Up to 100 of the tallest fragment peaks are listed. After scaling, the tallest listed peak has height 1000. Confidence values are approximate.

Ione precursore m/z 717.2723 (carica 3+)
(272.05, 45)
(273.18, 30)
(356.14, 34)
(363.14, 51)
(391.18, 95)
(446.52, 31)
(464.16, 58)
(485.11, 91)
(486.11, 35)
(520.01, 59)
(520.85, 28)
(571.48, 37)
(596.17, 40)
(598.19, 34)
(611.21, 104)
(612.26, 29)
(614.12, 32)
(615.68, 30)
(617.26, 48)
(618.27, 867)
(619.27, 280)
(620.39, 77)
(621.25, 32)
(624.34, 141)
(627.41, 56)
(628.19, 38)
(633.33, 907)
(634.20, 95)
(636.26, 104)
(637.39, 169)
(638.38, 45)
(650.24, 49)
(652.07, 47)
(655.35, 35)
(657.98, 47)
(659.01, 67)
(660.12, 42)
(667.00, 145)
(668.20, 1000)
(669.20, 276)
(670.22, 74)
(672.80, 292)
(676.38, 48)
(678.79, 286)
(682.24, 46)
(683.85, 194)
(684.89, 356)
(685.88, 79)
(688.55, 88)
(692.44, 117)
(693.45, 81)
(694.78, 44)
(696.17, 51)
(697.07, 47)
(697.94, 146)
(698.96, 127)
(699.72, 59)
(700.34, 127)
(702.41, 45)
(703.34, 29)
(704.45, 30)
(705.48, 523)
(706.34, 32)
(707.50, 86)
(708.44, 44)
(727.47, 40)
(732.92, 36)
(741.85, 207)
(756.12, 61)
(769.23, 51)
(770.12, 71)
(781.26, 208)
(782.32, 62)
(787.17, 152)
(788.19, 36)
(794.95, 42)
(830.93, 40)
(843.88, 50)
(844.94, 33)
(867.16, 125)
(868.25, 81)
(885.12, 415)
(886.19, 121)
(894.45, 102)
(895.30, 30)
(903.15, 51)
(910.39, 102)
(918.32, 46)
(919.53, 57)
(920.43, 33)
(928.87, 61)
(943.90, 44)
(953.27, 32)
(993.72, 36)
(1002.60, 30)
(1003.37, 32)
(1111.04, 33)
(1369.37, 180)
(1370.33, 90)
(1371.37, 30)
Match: ESES(ph)DQEPEEEIGM(ox)TSEK
Probability: 0.75
Not ruled out: ES(ph)ESDQEPEEEIGM(ox)TSEK, 0.20
Protein: Ankyrin-2 (Ank2, Q8C8R3)
Position in protein: 1425-1442
Organism: Mus musculus
Precursor neutral mass: 2148.795 Da
Assigned peaks, assuming the first: {"y3": 363.14, "y7++": 391.18, "y4": 464.16, "y5": 611.21, "y5 13C": 612.26, "y11-H2O++": 624.34, "y11++": 633.33, "b11-H3PO4++": 636.26, "y6-H2O": 650.24, "y6": 668.20, "y6 13C": 669.20, "precursor-H3PO4+++": 684.89, "y12++": 697.94, "b12++": 741.85, "b6": 756.12, "y7": 781.26, "y7 13C": 782.32, "b7-H3PO4": 787.17, "b7-H3PO4 13C": 788.19, "b7-H2O": 867.16, "b7-H2O 13C": 868.25, "b7": 885.12, "b7 13C": 886.19, "b15++ or y15-NH3++": 894.45, "y8": 910.39, "y16-H3PO4++": 918.32, "b17-H3PO4++": 953.27, "b11": 1369.37, "b11 13C": 1370.33}

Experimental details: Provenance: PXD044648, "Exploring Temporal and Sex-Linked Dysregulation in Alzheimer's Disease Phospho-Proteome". The sample was sourced from Mus musculus. Recorded for this sample: material: hippocampus; time: 9 months of age; extract: TiO2-enriched phosphopeptides. The proteins were cleaved with trypsin. Instrument: LTQ Orbitrap Elite, CID. Fragment m/z values are accurate only to about 0.5.